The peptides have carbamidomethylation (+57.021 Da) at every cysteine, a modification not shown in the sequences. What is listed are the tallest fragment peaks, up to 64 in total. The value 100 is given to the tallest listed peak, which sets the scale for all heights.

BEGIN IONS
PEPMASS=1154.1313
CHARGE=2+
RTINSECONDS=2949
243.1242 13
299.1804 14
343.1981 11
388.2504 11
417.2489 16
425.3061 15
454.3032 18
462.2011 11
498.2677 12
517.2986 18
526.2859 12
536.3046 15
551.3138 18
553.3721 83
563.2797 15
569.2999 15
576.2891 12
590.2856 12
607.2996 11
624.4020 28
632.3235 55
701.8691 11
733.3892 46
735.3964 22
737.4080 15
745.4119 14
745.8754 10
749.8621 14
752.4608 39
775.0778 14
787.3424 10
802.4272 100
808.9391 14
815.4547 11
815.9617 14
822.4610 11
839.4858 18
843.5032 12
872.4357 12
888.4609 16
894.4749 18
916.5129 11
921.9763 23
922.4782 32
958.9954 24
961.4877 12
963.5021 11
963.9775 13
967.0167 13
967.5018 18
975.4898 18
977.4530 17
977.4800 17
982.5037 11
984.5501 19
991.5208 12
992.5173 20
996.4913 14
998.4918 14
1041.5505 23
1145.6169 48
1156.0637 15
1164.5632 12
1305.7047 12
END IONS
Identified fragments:
y3 388.2504
y4 517.2986
y5 632.3235
y6 745.4119
y7 802.4272
y11 1305.7047
y17^2 991.5208
b4 454.3032
b5 553.3721
b6 624.4020
b7 752.4608
b8 839.4858
y17-18^2 982.5037
b8-17 822.4610
b9-18 984.5501
precursor-17^2 1145.6169
Peptide call: IIVQVAQSYYNLLGLDEQLK (99%)
Calculated monoisotopic mass: 2306.2522 Da
Error: -1.8 ppm
Bond coverage: 12 of 19
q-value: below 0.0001
Observed mass: 2306.248 Da
Order not fixed by the main ion series: I1-V3, Y10-L13, Q18-K20

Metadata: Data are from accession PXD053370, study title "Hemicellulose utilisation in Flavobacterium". Organism: Flavobacterium sp. F52. Sample conditions: strain: DSM2064 (UW101); material: whole cells; medium: minimal A medium with xyloglucan. Proteolysis: trypsin. The data come from Orbitrap Fusion.